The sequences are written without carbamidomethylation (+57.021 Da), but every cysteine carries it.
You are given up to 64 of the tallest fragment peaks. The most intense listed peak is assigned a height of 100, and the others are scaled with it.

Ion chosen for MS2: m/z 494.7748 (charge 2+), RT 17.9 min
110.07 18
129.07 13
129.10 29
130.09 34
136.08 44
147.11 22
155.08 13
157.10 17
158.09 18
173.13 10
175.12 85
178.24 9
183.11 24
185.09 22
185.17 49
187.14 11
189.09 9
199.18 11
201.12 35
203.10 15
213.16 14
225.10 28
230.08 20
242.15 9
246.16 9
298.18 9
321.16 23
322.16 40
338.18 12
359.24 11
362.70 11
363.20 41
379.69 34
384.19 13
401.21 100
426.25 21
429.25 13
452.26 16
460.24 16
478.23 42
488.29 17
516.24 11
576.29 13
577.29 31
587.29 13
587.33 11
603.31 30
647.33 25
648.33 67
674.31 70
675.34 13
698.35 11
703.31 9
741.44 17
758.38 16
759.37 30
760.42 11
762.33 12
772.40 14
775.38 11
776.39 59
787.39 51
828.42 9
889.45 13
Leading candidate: VLQAVDSTR (almost certain)
Modifications: none | Chemical formula: C41H73N13O15 | Intensity explained: 29% | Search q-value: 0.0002 | Neutral mass: 987.535 Da | Order taken from the database: V1-L2, V5-D6, S7-T8
Matched peaks:
110.07 18 ?
129.07 13 ?
129.10 29 ?
130.09 34 ?
136.08 44 ?
147.11 22 ?
155.08 13 ?
157.10 17 ?
158.09 18 y1-17
173.13 10 ?
175.12 85 y1
178.24 9 ?
183.11 24 ?
185.09 22 ?
185.17 49 a2
187.14 11 ?
189.09 9 ?
199.18 11 ?
201.12 35 ?
203.10 15 ?
213.16 14 b2
225.10 28 ?
230.08 20 ?
242.15 9 ?
246.16 9 ?
298.18 9 ?
321.16 23 ?
322.16 40 ?
338.18 12 ?
359.24 11 ?
362.70 11 ?
363.20 41 y3
379.69 34 y7-18^2
384.19 13 ?
401.21 100 ?
426.25 21 ?
429.25 13 ?
452.26 16 ?
460.24 16 ?
478.23 42 ?
488.29 17 ?
516.24 11 ?
576.29 13 ?
577.29 31 y5
587.29 13 ?
587.33 11 ?
603.31 30 ?
647.33 25 ?
648.33 67 y6
674.31 70 ?
675.34 13 ?
698.35 11 ?
703.31 9 ?
741.44 17 ?
758.38 16 y7-18
759.37 30 y7-17
760.42 11 ?
762.33 12 ?
772.40 14 ?
775.38 11 ?
776.39 59 y7
787.39 51 ?
828.42 9 ?
889.45 13 ?

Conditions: This one is from Moorella thermoacetica ATCC 39073. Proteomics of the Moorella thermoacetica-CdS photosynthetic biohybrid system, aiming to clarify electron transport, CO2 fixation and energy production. Sample conditions: strain: ATCC 39073. Proteins were digested with trypsin. The mass spectrometer used was Orbitrap Fusion Lumos, with HCD as the fragmentation method.